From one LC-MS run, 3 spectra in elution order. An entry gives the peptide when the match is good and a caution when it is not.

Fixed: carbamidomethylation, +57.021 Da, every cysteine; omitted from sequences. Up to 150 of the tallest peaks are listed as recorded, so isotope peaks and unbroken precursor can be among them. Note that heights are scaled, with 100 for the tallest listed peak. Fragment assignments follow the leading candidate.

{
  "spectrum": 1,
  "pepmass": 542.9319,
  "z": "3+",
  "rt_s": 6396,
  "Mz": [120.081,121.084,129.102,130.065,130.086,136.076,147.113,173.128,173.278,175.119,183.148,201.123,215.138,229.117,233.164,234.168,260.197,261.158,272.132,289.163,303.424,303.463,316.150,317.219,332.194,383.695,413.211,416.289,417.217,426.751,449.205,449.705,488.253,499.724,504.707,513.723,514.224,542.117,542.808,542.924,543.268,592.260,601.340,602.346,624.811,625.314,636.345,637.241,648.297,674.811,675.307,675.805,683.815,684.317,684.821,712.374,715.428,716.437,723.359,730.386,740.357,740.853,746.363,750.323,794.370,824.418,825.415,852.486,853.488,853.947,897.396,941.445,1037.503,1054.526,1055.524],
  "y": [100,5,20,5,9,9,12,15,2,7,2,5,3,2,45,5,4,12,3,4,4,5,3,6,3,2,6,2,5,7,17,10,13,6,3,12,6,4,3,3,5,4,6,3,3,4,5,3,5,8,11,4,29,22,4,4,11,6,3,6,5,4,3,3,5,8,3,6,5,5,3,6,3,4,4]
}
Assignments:
120.08,Imm-F
121.08,Imm-F iso1
175.12,y1
233.16,a2
234.17,a2 iso1
261.16,b2
272.13,y2-NH3
289.16,y2
332.19,b3
417.22,y3
488.25,y4
601.34,y5
602.35,y5 iso1
648.30,y11(2+)
674.81,y12-H2O(2+)
675.31,y12-NH3(2+)
675.81,y12-NH3(2+) iso1
683.82,y12(2+)
684.32,y12(2+) iso1
684.82,y12(2+) iso2
712.37,y6-H2O
730.39,y6
740.36,y13(2+)
740.85,y13(2+) iso1
897.40,b8
Proposed peptide: FIAILGEDELAQNR with a calcium ion in place of two protons (+37.947 Da) (unlocalised) (90%)
Protein: Histidine--tRNA ligase (hisS, A0ABM5LZI4)
Protein positions: 382-395
Organism: Bacillus atrophaeus

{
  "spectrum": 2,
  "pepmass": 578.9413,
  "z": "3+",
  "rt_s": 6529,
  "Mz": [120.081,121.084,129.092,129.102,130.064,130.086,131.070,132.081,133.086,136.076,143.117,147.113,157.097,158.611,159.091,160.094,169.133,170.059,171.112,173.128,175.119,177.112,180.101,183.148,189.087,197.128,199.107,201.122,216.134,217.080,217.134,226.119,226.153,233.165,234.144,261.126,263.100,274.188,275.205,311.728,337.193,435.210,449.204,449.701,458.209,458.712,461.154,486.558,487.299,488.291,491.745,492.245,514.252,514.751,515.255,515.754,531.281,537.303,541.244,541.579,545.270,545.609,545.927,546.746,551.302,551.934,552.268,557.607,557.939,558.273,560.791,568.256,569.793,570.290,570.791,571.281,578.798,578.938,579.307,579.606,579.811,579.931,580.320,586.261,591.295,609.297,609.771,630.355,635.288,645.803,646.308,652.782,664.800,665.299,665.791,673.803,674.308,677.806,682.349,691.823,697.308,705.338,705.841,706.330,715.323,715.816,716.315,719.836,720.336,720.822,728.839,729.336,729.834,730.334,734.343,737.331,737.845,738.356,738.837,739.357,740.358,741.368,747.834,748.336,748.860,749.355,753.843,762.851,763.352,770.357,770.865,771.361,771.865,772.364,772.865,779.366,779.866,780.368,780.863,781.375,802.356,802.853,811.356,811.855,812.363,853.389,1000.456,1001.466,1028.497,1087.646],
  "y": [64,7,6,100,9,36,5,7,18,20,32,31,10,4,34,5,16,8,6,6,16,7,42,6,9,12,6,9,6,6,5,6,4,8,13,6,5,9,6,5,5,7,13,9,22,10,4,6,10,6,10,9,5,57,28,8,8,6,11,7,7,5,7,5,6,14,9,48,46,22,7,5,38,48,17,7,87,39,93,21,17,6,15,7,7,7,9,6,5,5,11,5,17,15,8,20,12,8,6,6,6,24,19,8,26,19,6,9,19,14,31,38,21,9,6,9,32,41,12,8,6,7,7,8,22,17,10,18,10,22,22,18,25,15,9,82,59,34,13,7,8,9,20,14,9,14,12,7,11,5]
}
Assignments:
120.08,Imm-F
121.08,Imm-F iso1
129.10,y1-H2O
130.09,y1-NH3
147.11,y1
197.13,b2-CH4SO
216.13,y2-H2O
234.14,y2
261.13,b2
537.30,y5
541.24,y14(3+)
541.58,y14(3+) iso1
557.61,prec-CH4SO(3+)
557.94,prec-CH4SO(3+) iso1
558.27,prec-CH4SO(3+) iso2
578.94,prec(3+)
609.30,y11(2+)
728.84,y13-H2O(2+)
729.34,y13-NH3(2+)
729.83,y13-NH3(2+) iso1
730.33,y13-NH3(2+) iso2
737.85,y13(2+)
802.36,y14-H2O(2+)
802.85,y14-NH3(2+)
Proposed peptide: LM[Oxidation]QEEIFGPVVGFSK, carrying a calcium ion in place of two protons (+37.947 Da) at an undetermined site (40%); else other (60%)

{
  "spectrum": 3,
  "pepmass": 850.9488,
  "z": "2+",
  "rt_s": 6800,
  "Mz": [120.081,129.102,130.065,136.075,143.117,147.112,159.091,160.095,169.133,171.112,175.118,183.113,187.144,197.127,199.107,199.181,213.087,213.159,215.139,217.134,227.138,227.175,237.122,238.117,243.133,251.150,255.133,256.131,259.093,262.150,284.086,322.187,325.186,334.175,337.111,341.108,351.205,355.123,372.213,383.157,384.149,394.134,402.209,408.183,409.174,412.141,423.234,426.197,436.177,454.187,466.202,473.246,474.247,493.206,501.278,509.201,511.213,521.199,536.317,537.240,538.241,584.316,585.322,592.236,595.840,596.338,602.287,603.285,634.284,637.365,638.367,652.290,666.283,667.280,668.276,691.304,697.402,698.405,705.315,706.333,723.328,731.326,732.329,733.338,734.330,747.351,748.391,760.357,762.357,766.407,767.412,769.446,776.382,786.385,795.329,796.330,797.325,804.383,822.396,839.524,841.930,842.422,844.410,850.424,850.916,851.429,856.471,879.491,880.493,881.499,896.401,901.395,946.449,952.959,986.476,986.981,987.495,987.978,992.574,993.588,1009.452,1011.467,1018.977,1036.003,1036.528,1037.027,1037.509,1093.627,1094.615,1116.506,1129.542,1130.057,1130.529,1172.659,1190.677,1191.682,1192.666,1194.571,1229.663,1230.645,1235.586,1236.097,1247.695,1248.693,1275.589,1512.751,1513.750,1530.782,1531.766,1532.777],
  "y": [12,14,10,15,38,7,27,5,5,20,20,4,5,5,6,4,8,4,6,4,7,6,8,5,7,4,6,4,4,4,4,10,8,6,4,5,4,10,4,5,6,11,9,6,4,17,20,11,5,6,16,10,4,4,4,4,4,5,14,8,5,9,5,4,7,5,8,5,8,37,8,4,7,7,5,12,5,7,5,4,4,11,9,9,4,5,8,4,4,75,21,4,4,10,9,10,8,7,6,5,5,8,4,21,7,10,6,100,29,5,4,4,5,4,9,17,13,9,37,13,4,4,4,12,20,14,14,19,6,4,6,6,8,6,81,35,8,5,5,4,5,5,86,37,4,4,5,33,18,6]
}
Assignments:
120.08,Imm-F
143.12,a2
171.11,b2
175.12,y1
187.14,TL-CO internal
197.13,TL-H2O internal
199.11,PT internal
199.18,LI-CO internal
215.14,TL internal
227.18,LI internal
243.13,IE internal
284.09,N[Ammonia-loss]GE internal
322.19,y2
341.11,N[Ammonia-loss]GEG internal
383.16,VN[Ammonia-loss]GE internal
423.23,y3
426.20,a5
436.18,b5-H2O
454.19,b5
493.21,b6-H2O
511.21,b6
536.32,y4
595.84,y10(2+)
596.34,y10(2+) iso1
637.37,y5
638.37,y5 iso1
691.30,b8-H2O
748.39,y6-H2O
766.41,y6
767.41,y6 iso1
804.38,b9-H2O
822.40,b9
841.93,prec-H2O(2+)
879.49,y7
880.49,y7 iso1
881.50,y7 iso2
992.57,y8
1093.63,y9
1172.66,y10-H2O
1190.68,y10
1191.68,y10 iso1
1247.70,y11
1248.69,y11 iso1
1512.75,y14-H2O
1513.75,y14-NH3
1530.78,y14
Proposed peptide: AVN[Ammonia-loss]GEGPTLIETLTFR (70%); else other (30%)

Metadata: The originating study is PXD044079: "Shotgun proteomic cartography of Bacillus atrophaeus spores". organism=Bacillus atrophaeus ATCC 9372. The sample: strain: ATCC 9372; material: spores; extract: SDS-PAGE single band, trypsin digest. The peptides result from digestion with trypsin. Data acquired on Q Exactive HF.